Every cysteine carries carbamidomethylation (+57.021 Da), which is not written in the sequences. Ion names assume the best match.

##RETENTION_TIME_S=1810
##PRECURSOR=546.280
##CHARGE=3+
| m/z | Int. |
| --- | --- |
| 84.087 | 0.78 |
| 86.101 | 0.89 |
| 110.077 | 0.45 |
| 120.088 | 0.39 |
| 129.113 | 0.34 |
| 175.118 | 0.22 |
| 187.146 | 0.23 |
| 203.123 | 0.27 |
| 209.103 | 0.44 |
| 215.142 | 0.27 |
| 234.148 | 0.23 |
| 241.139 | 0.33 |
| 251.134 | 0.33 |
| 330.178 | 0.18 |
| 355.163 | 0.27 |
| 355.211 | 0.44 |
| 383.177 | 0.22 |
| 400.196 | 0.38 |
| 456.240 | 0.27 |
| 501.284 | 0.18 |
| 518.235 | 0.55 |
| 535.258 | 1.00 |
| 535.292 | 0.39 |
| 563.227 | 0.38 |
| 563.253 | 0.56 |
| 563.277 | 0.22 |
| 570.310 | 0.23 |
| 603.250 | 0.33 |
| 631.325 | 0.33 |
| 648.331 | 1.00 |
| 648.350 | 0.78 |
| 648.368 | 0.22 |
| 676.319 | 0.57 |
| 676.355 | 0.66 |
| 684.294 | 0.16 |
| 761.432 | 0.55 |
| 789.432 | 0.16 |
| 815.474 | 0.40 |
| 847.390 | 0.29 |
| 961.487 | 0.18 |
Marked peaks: 129.113 a1, 355.211 y3, 383.177 b4-NH3, 400.196 b4, 456.240 y4, 535.258 a5, 563.253 b5, 570.310 y5, 648.350 a6, 676.355 b6, 684.294 y6-NH3, 761.432 a7, 789.432 b7, 961.487 y8
Peptide candidates:
  REGGYLIFMNTHAK [99%]
Modified residues: none | Calculated monoisotopic mass: 1635.8191 Da | Intensity explained: 37% | Cleavages seen: 7 of 13 | Measured neutral mass: 1635.818 Da | Order taken from the database: R1-G4, F8-M9, H12-K14

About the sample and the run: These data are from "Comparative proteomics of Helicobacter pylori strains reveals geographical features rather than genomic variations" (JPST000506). Sample details: organism: Helicobacter pylori. The proteins underwent trypsin digestion.